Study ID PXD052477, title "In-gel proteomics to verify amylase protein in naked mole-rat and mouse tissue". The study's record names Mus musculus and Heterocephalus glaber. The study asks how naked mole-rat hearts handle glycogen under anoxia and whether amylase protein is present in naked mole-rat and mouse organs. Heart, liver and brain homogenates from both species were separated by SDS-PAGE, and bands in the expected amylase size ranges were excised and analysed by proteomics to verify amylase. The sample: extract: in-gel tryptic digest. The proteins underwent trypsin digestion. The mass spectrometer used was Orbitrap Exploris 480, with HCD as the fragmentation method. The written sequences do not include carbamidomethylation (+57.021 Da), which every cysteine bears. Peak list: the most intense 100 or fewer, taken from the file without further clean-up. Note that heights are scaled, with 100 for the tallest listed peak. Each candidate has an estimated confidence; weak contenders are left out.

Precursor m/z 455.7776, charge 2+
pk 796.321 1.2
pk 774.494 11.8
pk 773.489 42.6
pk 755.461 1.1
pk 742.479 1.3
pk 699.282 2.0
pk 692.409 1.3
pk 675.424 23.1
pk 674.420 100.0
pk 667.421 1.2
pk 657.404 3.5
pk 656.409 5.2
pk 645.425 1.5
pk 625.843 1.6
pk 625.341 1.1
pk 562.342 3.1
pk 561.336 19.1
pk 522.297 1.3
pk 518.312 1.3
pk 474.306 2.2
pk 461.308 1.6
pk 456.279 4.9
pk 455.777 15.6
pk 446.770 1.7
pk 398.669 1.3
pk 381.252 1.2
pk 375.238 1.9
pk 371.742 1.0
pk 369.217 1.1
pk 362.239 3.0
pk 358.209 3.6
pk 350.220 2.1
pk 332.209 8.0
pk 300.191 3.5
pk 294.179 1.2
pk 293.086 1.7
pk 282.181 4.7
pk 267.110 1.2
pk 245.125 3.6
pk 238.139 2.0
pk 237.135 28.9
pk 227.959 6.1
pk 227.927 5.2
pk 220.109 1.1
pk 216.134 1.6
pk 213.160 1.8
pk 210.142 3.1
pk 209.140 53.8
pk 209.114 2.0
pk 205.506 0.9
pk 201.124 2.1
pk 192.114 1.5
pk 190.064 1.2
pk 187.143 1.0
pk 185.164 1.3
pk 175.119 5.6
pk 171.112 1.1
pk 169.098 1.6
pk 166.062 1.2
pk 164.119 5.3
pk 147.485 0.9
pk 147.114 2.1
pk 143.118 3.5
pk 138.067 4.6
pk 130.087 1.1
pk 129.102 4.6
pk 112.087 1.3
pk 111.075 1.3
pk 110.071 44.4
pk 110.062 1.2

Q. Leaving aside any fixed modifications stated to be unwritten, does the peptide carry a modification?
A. Nope.

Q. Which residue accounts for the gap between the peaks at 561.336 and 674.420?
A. The difference is 113.084, which corresponds to leucine or isoleucine (L/I), residue mass 113.084.

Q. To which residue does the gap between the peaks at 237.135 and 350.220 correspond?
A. It works out to 113.085, which fits leucine or isoleucine (L/I) (residue mass 113.084).

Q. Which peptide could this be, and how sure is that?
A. HVLSVLSR
Conf.: 0.99

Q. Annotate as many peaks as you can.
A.
- 110.071: imm. H
- 111.075: imm. H 13C
- 112.087: imm. R-NH3
- 175.119: y1
- 185.164: internal VL-CO
- 201.124: internal LS
- 209.140: a2
- 210.142: a2 13C
- 213.160: internal VL
- 237.135: b2
- 238.139: b2 13C
- 245.125: y2-NH3
- 282.181: internal VLS-H2O
- 300.191: internal VLS
- 332.209: b3-H2O
- 350.220: b3
- 358.209: y3-NH3
- 375.238: y3
- 446.770: prec-H2O^2+
- 455.777: prec^2+
- 456.279: prec^2+ 13C
- 474.306: y4
- 518.312: b5-H2O
- 561.336: y5
- 562.342: y5 13C
- 656.409: y6-H2O
- 674.420: y6
- 675.424: y6 13C
- 773.489: y7
- 774.494: y7 13C

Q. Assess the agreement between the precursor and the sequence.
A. Referenced to the computed m/z of 455.7771, the error is +1.1 ppm.

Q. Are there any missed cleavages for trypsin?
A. Count: 0.

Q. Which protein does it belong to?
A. Glutathione synthetase (GW7_21534, G5C6I7, Heterocephalus glaber), residues 183 to 190 (not unique: other genes encoding it, 1).